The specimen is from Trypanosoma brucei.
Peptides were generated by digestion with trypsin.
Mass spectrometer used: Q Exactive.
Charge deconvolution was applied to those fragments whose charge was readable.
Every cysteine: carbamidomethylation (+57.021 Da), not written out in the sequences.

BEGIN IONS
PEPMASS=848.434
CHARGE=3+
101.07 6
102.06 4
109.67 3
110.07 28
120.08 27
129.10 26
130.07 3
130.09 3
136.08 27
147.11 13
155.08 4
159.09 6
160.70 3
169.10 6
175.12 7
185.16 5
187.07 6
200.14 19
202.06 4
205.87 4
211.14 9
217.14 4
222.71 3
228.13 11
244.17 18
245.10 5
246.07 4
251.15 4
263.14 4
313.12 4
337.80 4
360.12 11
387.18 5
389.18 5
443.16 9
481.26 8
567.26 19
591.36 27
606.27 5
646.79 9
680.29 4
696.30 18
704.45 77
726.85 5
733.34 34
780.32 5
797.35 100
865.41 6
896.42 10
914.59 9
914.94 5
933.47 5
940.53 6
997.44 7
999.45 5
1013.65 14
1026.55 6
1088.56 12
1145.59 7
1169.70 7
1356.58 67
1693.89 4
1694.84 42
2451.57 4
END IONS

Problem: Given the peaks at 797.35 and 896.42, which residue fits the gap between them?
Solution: It works out to 99.07, which fits valine (V) (residue mass 99.07).

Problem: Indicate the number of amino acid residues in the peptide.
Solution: It contains 23 residues.

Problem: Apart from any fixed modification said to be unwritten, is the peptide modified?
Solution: Yes, oxidation on M13 and oxidation on M21.

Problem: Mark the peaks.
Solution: 175.12 = y1 +R; 567.26 = y5; 696.30 = y6 +E; 797.35 = y7 +T; 896.42 = y8 +V; 1356.58 = y12; 228.13 = b2 +NI; 591.36 = b5 +LLH; 704.45 = b6 +L; 914.59 = b8 +PL; 1013.65 = b9 +V; 733.34 = y7-CH4SO; 780.32 = y7-NH3; 933.47 = y9-CH4SO; 1169.70 = b11-H2O; 200.14 = a2; 211.14 = LP internal; 245.10 = PM[Oxidation] internal; 251.15 = LH internal; 360.12 = PM[Oxidation]D internal; 102.06 = imm. E; 110.07 = imm. H

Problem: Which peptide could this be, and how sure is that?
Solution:
* NILLHLPLVSSPM[Oxidation]DTVTESSM[Oxidation]AR: 0.99

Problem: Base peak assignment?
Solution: m/z 797.35: y7, the last 7 residues (TESSMAR), charge 1+.

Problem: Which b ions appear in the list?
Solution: b2, b5, b6, b8 and b9.